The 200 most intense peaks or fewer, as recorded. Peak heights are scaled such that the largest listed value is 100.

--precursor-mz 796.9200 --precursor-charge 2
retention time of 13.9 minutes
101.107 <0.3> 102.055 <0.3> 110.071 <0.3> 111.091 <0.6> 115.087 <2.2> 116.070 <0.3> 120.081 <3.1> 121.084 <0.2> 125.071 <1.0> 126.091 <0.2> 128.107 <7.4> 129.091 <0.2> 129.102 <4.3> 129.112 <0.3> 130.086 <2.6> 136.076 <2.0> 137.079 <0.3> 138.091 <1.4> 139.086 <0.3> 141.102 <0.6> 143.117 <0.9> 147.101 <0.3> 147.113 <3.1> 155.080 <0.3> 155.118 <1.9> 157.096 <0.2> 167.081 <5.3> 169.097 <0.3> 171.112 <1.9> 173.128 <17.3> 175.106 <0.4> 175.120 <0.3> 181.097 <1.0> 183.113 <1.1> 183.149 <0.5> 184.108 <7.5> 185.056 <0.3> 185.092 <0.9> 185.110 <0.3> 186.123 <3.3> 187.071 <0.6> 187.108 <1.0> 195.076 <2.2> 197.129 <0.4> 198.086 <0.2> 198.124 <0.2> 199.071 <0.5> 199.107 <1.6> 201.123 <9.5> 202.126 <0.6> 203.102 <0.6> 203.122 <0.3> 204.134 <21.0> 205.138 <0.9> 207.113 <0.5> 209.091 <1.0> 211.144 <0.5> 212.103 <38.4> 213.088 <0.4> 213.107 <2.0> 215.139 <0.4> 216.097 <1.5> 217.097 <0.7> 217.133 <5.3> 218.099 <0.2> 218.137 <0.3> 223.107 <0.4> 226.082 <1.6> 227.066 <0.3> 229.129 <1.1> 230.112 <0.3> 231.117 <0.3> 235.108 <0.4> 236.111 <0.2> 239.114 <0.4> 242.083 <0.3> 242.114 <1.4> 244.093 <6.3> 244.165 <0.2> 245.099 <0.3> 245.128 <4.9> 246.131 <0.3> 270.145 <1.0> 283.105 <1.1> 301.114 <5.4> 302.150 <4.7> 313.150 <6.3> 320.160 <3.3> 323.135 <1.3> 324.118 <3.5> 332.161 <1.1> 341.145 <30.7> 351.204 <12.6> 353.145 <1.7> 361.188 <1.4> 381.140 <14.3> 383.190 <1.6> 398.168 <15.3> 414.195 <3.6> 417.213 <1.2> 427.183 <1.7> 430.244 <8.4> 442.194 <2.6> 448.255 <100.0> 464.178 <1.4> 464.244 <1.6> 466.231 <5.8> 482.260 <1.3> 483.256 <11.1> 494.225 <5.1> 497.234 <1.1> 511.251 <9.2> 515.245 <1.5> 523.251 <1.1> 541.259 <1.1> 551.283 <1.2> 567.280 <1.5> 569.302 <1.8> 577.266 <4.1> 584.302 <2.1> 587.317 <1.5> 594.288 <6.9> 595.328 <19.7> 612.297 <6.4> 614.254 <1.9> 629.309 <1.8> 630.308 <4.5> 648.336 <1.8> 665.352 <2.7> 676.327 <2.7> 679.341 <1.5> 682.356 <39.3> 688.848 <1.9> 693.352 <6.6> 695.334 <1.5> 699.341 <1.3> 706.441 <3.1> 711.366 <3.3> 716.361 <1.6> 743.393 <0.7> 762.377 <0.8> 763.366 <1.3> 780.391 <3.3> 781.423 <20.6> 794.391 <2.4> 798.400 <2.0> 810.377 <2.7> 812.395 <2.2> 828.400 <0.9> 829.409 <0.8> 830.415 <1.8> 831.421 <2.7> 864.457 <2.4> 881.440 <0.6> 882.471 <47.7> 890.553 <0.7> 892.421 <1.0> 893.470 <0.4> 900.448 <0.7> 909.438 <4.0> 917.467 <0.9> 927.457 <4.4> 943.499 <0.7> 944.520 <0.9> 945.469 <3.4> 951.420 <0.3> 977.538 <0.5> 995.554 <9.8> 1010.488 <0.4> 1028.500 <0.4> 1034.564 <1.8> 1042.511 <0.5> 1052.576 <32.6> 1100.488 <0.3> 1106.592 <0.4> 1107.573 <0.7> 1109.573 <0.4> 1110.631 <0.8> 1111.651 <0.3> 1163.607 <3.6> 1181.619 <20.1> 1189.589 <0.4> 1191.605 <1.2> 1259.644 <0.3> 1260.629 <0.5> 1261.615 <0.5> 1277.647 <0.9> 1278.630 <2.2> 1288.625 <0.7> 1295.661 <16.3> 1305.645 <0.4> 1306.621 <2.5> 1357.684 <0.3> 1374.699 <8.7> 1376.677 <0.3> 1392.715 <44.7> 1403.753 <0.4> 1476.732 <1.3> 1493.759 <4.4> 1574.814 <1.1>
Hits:
  VTPNEGLTVSFPFGK (confidence 99%)
Explained intensity: 77%
Bonds covered: 14 of 14
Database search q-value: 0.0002
Observed mass: 1591.825 Da
Order not shown by the fragments: none
Marked peaks:
m/z 101.107: immonium K
m/z 102.055: immonium E
m/z 120.081: immonium F
m/z 121.084: immonium F+i
m/z 129.102: y1-H2O
m/z 130.086: y1-NH3
m/z 143.117: int(GL-CO)
m/z 147.113: y1
m/z 171.112: int(GL)
m/z 173.128: a2
m/z 181.097: int(TP-H2O)
m/z 183.113: b2-H2O
m/z 184.108: int(PN-CO)
m/z 185.110: int(PN-CO)+i
m/z 186.123: y2-H2O
m/z 187.071: int(EG)
m/z 187.108: y2-NH3
m/z 197.129: int(LT-H2O)
m/z 199.107: int(TP)
m/z 201.123: b2
m/z 202.126: b2+i
m/z 204.134: y2
m/z 205.138: y2+i
m/z 207.113: int(SF-CO)
m/z 212.103: int(PN)
m/z 213.107: int(PN)+i
m/z 215.139: int(LT)
m/z 216.097: int(NE-CO)
m/z 217.097: int(SF-H2O)
m/z 217.133: int(FP-CO)
m/z 218.099: int(SF-H2O)+i
m/z 218.137: int(FP-CO)+i
m/z 226.082: int(NE-H2O)
m/z 235.108: int(SF)
m/z 244.093: int(NE)
m/z 245.128: int(FP)
m/z 246.131: int(FP)+i
m/z 283.105: int(NEG-H2O)
m/z 301.114: int(NEG)
m/z 302.150: int(PFG)
m/z 313.150: int(TPN)
m/z 323.135: int(PNE-H2O)
m/z 332.161: int(SFP)
m/z 341.145: int(PNE)
m/z 351.204: y3
m/z 398.168: int(PNEG)
m/z 414.195: int(NEGL)
m/z 430.244: y4-H2O
m/z 442.194: int(TPNE)
m/z 448.255: y4
m/z 511.251: int(PNEGL)
m/z 523.251: b5-H2O
m/z 541.259: b5
m/z 595.328: y5
m/z 612.297: int(PNEGLT)
m/z 648.336: y12^2
m/z 682.356: y6
m/z 693.352: b7-H2O
m/z 711.366: b7
m/z 781.423: y7
m/z 864.457: y8-H2O
m/z 882.471: y8
m/z 893.470: b9-H2O
m/z 977.538: y9-H2O
m/z 995.554: y9
m/z 1034.564: y10-H2O
m/z 1052.576: y10
m/z 1163.607: y11-H2O
m/z 1181.619: y11
m/z 1277.647: y12-H2O
m/z 1278.630: y12-NH3
m/z 1295.661: y12
m/z 1374.699: y13-H2O
m/z 1392.715: y13
m/z 1476.732: y14-NH3
m/z 1493.759: y14

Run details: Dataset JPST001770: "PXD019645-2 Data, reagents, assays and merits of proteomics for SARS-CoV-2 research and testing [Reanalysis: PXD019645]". The digest was prepared with trypsin. The spectra were recorded on Orbitrap Fusion Lumos.